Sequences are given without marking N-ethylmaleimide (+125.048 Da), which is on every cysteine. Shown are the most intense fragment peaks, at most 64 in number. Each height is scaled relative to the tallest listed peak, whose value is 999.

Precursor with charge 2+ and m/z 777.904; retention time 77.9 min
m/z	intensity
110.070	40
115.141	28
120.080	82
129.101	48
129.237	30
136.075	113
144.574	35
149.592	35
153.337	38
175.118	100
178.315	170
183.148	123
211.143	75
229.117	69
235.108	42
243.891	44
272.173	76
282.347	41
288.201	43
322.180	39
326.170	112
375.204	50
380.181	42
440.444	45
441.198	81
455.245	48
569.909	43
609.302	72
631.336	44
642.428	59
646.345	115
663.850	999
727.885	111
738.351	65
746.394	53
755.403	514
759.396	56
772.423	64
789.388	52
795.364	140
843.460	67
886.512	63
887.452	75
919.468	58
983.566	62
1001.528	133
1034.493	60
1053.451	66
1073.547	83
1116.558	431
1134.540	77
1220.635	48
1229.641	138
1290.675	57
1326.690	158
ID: IDPLDDEDIQILR
Confidence: secure, 99%
PTMs: none | Intensity explained: 46% | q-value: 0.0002 | Observed mass: 1553.793 Da
Matched peaks: {"175.12": "y1", "183.15": "internal PL-CO", "211.14": "internal PL", "229.12": "b2", "288.20": "y2", "326.17": "b3", "441.20": "internal DPLD", "642.43": "y5", "663.85": "y11++", "886.51": "y7", "1001.53": "y8", "1116.56": "y9", "1229.64": "y10", "1326.69": "y11"}

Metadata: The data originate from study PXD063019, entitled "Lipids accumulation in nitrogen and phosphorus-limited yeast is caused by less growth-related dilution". The study's record names Yarrowia lipolytica and Rhodotorula toruloides. Sample conditions: strain: IFO0880; material: cells; method: label-free data-dependent acquisition, Orbitrap Fusion Lumos. Protease: trypsin. The technique used to fragment the peptides was HCD.